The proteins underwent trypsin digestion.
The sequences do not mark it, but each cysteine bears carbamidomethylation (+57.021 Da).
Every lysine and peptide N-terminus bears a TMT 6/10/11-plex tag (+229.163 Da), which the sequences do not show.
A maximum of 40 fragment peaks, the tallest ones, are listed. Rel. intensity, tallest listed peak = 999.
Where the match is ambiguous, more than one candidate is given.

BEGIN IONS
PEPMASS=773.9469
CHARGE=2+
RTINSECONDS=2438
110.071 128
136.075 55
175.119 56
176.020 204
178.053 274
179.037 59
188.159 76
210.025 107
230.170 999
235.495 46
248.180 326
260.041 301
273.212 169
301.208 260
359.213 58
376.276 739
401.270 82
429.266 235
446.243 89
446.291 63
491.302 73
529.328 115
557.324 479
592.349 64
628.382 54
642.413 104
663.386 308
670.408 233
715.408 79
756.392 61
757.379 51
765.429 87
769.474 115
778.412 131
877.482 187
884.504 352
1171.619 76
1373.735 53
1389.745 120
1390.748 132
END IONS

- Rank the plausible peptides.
  AQQIVDATDK (99%)

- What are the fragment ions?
  230.170 cleaved tag, 273.212 a1, 301.208 b1, 376.276 y1, 401.270 a2, 429.266 b2, 491.302 y2, 529.328 a3, 557.324 b3, 592.349 y3, 642.413 a4, 663.386 y4, 670.408 b4, 765.429 precursor-NH3++, 769.474 b5, 778.412 y5, 877.482 y6, 884.504 b6, 1171.619 b9

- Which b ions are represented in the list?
  b1, b2, b3, b4, b5, b6 and b9.

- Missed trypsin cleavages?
  No site was missed.

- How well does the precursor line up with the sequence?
  That is an error of +1.6 ppm, since the calculated m/z is 773.9457.

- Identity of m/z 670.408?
  At m/z 670.408 the ion is b4, which denotes the first 4 residues (AQQI), charge 1+.